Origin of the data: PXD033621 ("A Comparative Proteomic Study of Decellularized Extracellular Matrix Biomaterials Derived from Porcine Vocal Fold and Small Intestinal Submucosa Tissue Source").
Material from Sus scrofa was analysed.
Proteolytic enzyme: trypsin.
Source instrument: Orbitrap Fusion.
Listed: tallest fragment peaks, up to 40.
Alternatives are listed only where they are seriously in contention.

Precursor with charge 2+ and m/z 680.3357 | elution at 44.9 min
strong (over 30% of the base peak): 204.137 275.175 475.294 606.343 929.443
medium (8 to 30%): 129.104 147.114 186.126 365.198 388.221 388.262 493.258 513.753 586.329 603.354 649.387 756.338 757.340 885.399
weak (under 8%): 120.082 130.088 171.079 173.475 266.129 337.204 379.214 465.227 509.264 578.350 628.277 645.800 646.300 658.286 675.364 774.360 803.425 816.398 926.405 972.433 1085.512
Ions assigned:
mz,ion
147.114,y1
204.137,y2
275.175,y3
388.262,y4
475.294,y5
603.354,y6
365.198,b4
493.258,b5
606.343,b6
757.340,b7
885.399,b8
972.433,b9
1085.512,b10
129.104,y1-H2O
130.088,y1-NH3
186.126,y2-H2O
586.329,y6-NH3
337.204,a4
578.350,a6
266.129,internal-HQ
379.214,internal-HQL
Likeliest peptide: GAVHQLC[Trioxidation]QSLAGK - 0.90
Monoisotopic mass: 1358.6612 Da | Share of listed intensity explained: 72% | Bonds covered: 9 of 12 | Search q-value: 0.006 | Stretches of unproven order: G1-H4